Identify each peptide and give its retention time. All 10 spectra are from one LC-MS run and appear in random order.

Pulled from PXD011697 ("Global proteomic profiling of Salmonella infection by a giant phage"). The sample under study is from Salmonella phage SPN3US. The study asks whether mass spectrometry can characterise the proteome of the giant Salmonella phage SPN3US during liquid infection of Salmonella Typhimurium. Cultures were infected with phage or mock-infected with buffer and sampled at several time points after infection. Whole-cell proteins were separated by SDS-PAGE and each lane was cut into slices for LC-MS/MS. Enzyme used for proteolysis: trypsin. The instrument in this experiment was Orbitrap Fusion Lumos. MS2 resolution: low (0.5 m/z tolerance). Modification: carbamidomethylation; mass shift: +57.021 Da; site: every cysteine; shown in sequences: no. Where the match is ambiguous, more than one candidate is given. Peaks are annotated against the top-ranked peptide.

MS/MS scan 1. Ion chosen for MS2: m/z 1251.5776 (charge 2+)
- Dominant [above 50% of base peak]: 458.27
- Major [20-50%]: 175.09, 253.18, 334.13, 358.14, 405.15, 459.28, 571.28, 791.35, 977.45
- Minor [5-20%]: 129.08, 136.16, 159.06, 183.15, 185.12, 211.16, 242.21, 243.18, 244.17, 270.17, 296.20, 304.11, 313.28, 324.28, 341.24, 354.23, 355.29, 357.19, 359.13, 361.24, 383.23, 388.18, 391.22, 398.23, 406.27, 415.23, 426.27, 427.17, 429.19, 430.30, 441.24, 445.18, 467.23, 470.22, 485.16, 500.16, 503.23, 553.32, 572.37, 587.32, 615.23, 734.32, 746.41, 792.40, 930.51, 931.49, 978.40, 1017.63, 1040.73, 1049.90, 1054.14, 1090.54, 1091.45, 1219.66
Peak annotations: 136.16 -> imm(Y), 175.09 -> y1, 304.11 -> y2, 334.13 -> b2, 361.24 -> y3, 405.15 -> b3, 406.27 -> b3 isotope, 441.24 -> y4-NH3, 458.27 -> y4, 459.28 -> y4 isotope, 485.16 -> b4-NH3, 553.32 -> y5-H2O, 571.28 -> y5, 572.37 -> y5 isotope, 587.32 -> a5, 615.23 -> b5, 734.32 -> y6, 791.35 -> y7, 792.40 -> y7 isotope, 977.45 -> y8, 1090.54 -> y9, 1219.66 -> y10
Putative peptide: WM[+15.9949]APIM[+15.9949]SFTADEIWGYLPGER
Conf.: very high, 99%
Recorded at 104.0 min

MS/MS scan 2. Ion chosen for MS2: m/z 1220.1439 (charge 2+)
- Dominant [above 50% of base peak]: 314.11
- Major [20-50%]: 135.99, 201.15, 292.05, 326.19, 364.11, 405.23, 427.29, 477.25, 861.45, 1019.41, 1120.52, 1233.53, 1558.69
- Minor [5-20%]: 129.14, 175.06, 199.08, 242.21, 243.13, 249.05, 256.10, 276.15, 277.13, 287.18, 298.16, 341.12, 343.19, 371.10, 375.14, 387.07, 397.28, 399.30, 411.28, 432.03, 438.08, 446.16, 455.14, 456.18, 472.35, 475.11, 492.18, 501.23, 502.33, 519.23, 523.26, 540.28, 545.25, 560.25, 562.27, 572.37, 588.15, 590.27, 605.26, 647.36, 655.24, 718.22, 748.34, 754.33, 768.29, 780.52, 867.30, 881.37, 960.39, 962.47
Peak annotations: 135.99 -> imm(Y), 175.06 -> y1, 201.15 -> b2, 276.15 -> y2, 314.11 -> b3, 375.14 -> y3, 427.29 -> b4, 446.16 -> y4, 560.25 -> y5, 562.27 -> a5, 590.27 -> b5, 647.36 -> y6, 718.22 -> b6, 748.34 -> y7, 861.45 -> y8, 881.37 -> b7, 960.39 -> b8-H2O, 962.47 -> y9, 1019.41 -> y10, 1120.52 -> y11, 1233.53 -> y12, 1558.69 -> y15
Putative peptide: AEIIYQYPLDLTGTLTSNAVTR
Conf.: very high, 99%
Recorded at 92.2 min

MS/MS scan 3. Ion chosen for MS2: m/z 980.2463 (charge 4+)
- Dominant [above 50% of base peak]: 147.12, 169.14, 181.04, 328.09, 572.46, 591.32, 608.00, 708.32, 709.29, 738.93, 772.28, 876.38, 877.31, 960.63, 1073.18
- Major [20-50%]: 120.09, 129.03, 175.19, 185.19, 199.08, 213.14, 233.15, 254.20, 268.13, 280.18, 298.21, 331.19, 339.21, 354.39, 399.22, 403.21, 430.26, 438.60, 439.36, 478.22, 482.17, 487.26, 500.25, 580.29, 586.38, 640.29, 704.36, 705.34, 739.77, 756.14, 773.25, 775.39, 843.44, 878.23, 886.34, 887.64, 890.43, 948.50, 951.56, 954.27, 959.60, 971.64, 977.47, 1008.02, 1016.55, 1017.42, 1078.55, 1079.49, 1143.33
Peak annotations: 129.03 -> y1-H2O or a1, 147.12 -> y1, 233.15 -> b4(2+), 254.20 -> b2, 331.19 -> y3, 403.21 -> b7(2+), 478.22 -> y4, 487.26 -> b9(2+), 572.46 -> b11(2+), 580.29 -> b5, 591.32 -> y5, 608.00 -> b12(2+), 704.36 -> y6, 708.32 -> b6, 775.39 -> y7, 876.38 -> b8, 877.31 -> b8 isotope, 890.43 -> y8, 977.47 -> y9, 1016.55 -> b19(2+), 1073.18 -> b20(2+), 1078.55 -> y10, 1079.49 -> y10 isotope
Putative peptide: RPNPDQPAPVAAATQQEM[+15.9949]ILPTVPDDATSDAIIM[+15.9949]AIK
Conf.: very high, 99%
Recorded at 87.4 min

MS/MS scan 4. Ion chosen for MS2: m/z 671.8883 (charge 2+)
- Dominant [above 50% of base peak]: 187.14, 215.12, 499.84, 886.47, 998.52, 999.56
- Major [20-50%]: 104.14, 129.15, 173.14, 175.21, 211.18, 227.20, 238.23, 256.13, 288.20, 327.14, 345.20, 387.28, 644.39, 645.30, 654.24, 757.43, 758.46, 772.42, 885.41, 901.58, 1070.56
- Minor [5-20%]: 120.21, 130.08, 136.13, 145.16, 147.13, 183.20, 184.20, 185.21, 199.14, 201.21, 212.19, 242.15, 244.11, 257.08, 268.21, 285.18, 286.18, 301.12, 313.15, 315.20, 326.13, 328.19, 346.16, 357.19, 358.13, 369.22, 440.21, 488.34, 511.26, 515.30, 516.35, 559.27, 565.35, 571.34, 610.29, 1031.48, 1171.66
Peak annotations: 145.16 -> a2, 173.14 -> b2, 175.21 -> y1, 256.13 -> b3-H2O, 288.20 -> y2, 327.14 -> b4-H2O, 345.20 -> b4, 369.22 -> y3-H2O, 387.28 -> y3, 440.21 -> b5-H2O, 499.84 -> y8(2+), 515.30 -> y4, 644.39 -> y5, 757.43 -> y6, 885.41 -> y7, 998.52 -> y8, 999.56 -> y8 isotope
Putative peptide: ATTALQLEQVLR
Conf.: very high, 99%
Recorded at 70.6 min

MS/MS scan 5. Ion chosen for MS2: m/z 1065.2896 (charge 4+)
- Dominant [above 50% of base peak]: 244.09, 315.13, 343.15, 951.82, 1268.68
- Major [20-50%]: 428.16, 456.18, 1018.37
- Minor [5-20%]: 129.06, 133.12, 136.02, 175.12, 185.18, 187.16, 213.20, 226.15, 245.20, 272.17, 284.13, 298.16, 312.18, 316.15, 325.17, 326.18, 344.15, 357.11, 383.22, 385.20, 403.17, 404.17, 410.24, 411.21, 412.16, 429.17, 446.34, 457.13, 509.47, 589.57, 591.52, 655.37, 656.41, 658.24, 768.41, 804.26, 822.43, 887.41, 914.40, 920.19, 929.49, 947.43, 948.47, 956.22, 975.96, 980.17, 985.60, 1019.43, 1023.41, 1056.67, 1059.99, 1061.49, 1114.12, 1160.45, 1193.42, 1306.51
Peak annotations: 129.06 -> b2, 175.12 -> y1, 244.09 -> b3, 315.13 -> a4, 325.17 -> b4-H2O, 343.15 -> b4, 385.20 -> y3-H2O, 403.17 -> y3, 404.17 -> y3 isotope, 428.16 -> a5, 456.18 -> b5, 457.13 -> b5 isotope, 658.24 -> y11(2+), 804.26 -> y7-H2O, 822.43 -> y7, 887.41 -> b17(2+), 951.82 -> b18(2+), 1018.37 -> y9, 1019.43 -> y9 isotope, 1114.12 -> y19(2+), 1160.45 -> y10-H2O or y30(3+), 1193.42 -> y31(3+) or b22(2+), 1268.68 -> y33(3+)
Putative peptide: AGDVIPQVVNVVLSERPEETRPIVFPTHCPVCGSDVER
Conf.: very high, 98%
Recorded at 95.8 min

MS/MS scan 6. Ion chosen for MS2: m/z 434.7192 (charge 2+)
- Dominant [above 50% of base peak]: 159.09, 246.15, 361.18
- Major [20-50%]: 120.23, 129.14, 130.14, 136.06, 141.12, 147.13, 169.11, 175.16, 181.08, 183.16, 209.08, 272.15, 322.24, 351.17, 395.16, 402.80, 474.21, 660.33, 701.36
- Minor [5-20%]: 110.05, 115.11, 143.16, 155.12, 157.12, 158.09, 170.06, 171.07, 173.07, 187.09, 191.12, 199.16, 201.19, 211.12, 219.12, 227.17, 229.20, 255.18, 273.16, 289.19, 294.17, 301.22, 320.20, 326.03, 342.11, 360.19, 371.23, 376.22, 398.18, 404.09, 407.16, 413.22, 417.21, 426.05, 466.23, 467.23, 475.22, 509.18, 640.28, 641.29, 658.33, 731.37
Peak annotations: 157.12 -> y1-H2O, 159.09 -> imm(W), 175.16 -> y1, 181.08 -> a2, 191.12 -> b2-H2O, 209.08 -> b2, 246.15 -> y2, 361.18 -> y3, 395.16 -> b3, 474.21 -> y4, 475.22 -> y4 isotope, 660.33 -> y5
Putative peptide: [-17.0265]-QPWIDAR
Conf.: very high, 99%
Recorded at 57.3 min

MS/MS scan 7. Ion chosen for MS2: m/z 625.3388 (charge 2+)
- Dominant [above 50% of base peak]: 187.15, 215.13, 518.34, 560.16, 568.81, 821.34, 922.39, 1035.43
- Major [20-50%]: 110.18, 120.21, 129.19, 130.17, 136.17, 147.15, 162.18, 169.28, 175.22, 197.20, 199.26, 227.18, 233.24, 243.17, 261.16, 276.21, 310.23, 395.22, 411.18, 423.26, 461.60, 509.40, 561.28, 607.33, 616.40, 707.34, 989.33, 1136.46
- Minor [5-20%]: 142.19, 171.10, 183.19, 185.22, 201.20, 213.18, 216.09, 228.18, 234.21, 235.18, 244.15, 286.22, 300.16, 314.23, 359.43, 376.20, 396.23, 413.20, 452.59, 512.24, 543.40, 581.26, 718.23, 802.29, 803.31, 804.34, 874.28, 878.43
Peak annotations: 110.18 -> imm(H), 120.21 -> imm(F), 175.22 -> y1, 187.15 -> a2, 215.13 -> b2, 276.21 -> y2, 300.16 -> a3, 310.23 -> b3-H2O, 411.18 -> b4-H2O, 423.26 -> y3, 461.60 -> y7(2+), 518.34 -> y8(2+), 543.40 -> b5, 560.16 -> y4, 561.28 -> y4 isotope, 568.81 -> y9(2+), 616.40 -> precursor-H2O(2+), 707.34 -> y5, 803.31 -> y6-H2O, 821.34 -> y6, 922.39 -> y7, 1035.43 -> y8, 1136.46 -> y9
Putative peptide: LTLTNFHFTR
Conf.: very high, 99%
Recorded at 62.8 min

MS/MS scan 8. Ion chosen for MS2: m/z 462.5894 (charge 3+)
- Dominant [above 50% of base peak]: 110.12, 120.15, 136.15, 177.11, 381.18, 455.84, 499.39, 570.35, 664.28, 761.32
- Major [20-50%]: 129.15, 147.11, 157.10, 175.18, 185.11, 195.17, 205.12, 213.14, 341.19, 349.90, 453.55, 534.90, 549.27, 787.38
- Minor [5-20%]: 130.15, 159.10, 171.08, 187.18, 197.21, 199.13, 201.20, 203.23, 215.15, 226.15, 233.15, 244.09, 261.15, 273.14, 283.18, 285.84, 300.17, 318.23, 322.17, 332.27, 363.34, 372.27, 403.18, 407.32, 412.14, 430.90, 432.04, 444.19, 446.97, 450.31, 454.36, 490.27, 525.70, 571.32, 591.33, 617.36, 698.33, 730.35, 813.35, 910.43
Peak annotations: 120.15 -> imm(F), 157.10 -> y1-H2O, 175.18 -> y1, 177.11 -> a2, 187.18 -> b2-H2O, 205.12 -> b2, 285.84 -> y5(2+), 300.17 -> b3-H2O, 318.23 -> b3, 349.90 -> y6(2+), 372.27 -> b4-NH3, 407.32 -> y7(2+), 455.84 -> y8(2+), 499.39 -> y9(2+), 534.90 -> y10(2+), 570.35 -> y5, 571.32 -> y5 isotope, 591.33 -> y11(2+), 698.33 -> y6, 813.35 -> y7, 910.43 -> y8
Putative peptide: GFLASPDKPQGIR
Conf.: very high, 99%
Recorded at 49.6 min

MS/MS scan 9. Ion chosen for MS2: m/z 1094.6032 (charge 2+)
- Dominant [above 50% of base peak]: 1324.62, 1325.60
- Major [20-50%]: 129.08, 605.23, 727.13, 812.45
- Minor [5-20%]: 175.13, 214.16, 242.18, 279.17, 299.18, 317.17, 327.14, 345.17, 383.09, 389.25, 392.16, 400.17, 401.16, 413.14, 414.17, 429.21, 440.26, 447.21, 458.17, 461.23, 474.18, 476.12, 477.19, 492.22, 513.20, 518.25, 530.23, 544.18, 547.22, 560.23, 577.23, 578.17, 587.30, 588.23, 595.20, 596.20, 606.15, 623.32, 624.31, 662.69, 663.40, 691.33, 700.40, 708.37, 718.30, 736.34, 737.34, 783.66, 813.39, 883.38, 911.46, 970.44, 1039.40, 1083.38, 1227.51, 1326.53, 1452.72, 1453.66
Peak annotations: 175.13 -> y1, 214.16 -> b3-H2O, 317.17 -> a4, 327.14 -> b4-H2O, 345.17 -> b4, 458.17 -> b5-H2O, 476.12 -> b5, 477.19 -> b5 isotope, 595.20 -> a6, 605.23 -> b6-H2O, 606.15 -> b6-H2O isotope, 623.32 -> b6, 624.31 -> b6 isotope, 708.37 -> a7, 718.30 -> b7-H2O, 727.13 -> y13(2+), 736.34 -> b7, 783.66 -> y14(2+), 812.45 -> y7, 813.39 -> y7 isotope, 911.46 -> y8, 1324.62 -> y12, 1452.72 -> y13
Putative peptide: GSSLMFLKPGMQVPVSQLIR
Conf.: very high, 99%
Recorded at 86.2 min

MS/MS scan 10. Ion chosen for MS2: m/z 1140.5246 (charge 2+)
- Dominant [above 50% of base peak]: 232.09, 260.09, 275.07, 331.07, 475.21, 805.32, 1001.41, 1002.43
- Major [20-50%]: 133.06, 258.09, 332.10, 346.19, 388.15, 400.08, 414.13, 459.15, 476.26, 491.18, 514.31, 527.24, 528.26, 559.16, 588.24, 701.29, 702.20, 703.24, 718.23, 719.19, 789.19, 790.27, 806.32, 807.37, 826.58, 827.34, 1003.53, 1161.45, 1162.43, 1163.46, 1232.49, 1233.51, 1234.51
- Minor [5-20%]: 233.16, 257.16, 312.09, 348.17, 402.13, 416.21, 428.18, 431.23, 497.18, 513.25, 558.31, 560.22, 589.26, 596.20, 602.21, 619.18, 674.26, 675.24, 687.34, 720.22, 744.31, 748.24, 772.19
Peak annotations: 133.06 -> a1, 232.09 -> a2, 257.16 -> y2-H2O, 258.09 -> y2-NH3, 260.09 -> b2, 275.07 -> y2, 331.07 -> b3, 388.15 -> y3, 475.21 -> y4, 476.26 -> y4 isotope, 491.18 -> b4, 588.24 -> y5, 589.26 -> y5 isotope, 718.23 -> b6, 748.24 -> y6, 805.32 -> y7, 1001.41 -> y9, 1161.45 -> y10, 1232.49 -> y11
Putative peptide: CVACNLCAVACPVGCISLQK
Conf.: very high, 99%
Recorded at 71.2 min